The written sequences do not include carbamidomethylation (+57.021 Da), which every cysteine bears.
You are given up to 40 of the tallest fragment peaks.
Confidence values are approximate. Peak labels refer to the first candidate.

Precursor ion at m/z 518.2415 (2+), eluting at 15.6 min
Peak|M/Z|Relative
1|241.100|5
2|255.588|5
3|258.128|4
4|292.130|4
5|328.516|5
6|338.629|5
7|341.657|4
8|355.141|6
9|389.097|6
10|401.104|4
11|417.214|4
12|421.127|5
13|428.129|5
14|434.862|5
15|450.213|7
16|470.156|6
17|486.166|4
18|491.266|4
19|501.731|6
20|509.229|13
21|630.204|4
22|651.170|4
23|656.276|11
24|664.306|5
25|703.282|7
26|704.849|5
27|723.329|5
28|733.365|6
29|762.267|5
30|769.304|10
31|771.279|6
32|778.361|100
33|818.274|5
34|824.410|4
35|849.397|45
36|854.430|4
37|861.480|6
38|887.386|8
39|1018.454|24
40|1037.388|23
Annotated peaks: y4 at 450.21, y6 +DV at 664.31, y8 +GG at 778.36, y9 +A at 849.40, b2 +WA at 258.13, precursor-18^2 at 509.23
Likeliest peptide: WAGGDVSDTK - 70%; or none of these - 30%
Measured neutral mass: 1034.468 Da

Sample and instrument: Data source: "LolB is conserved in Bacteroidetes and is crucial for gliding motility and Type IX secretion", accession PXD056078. This sample is of Flavobacterium johnsoniae origin. Peptides were produced with trypsin as the protease. Spectrometer: timsTOF Pro.